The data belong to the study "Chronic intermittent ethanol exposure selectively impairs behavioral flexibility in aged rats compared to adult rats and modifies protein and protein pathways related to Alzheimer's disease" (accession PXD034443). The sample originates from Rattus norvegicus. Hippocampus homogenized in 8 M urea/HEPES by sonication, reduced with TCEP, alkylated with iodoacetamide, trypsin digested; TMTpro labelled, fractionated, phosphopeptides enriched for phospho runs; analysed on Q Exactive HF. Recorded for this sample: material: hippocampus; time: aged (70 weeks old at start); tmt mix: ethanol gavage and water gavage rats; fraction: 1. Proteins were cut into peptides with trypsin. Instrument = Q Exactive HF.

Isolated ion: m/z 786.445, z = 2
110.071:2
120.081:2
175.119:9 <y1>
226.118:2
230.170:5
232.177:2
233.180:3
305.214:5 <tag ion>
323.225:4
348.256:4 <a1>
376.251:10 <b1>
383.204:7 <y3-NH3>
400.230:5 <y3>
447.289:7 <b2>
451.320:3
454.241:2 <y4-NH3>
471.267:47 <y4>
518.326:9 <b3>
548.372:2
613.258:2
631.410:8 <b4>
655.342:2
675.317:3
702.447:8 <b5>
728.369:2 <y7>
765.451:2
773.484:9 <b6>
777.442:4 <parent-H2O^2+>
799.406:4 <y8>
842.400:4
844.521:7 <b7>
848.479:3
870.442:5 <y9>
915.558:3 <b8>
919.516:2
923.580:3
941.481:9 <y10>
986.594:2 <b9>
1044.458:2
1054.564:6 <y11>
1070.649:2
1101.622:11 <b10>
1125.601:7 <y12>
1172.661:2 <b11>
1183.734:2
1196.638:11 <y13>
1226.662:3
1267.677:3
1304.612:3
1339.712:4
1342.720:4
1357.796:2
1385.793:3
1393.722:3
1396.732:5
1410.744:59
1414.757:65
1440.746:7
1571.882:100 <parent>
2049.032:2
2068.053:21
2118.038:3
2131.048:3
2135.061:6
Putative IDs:
- [TMTpro]-AAALAAAAADAPQR | very strong
Elemental formula: C61[13C]7H115N19[15N]2O21
Monoisotopic mass: 1570.8752 Da
Share of listed intensity explained: 55%
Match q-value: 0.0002
Order taken from the database: P12-Q13